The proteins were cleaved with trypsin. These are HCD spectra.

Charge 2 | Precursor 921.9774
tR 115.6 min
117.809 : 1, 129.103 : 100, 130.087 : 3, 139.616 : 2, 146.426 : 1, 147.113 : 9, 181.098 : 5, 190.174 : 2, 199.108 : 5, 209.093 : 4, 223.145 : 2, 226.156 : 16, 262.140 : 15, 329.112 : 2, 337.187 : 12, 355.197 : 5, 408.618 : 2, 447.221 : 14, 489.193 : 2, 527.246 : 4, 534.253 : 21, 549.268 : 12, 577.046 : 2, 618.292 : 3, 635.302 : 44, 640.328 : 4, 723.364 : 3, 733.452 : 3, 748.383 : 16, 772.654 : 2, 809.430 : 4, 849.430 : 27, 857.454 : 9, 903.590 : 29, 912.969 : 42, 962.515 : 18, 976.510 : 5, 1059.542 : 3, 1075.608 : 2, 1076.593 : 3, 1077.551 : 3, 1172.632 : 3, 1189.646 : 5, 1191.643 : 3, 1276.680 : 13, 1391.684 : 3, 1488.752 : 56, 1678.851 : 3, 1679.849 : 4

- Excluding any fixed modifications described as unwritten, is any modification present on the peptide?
  Modifications to report: none.

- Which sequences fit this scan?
  EPKPDSNLLTITSGQDK (0.99)

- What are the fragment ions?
  147.113 -> y1 | 262.140 -> y2 | 447.221 -> y4 | 534.253 -> y5 | 635.302 -> y6 | 748.383 -> y7 | 849.430 -> y8 | 962.515 -> y9 | 1075.608 -> y10 | 1189.646 -> y11 | 1276.680 -> y12 | 1488.752 -> y14 | 857.454 -> y16 2+ | 355.197 -> b3 | 129.103 -> y1-H2O | 130.087 -> y1-NH3 | 209.093 -> b2-H2O | 337.187 -> b3-H2O | 549.268 -> b5-H2O | 976.510 -> b9-H2O | 1077.551 -> b10-H2O | 199.108 -> a2 | 912.969 -> precursor-H2O 2+ | 226.156 -> internal-PK | 527.246 -> internal-PDSNL | 640.328 -> internal-PDSNLL

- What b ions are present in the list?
  b3.

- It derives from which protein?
  Protein AF-9 (MLLT3, P42568), residues 262 to 278.

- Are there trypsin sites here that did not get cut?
  None present.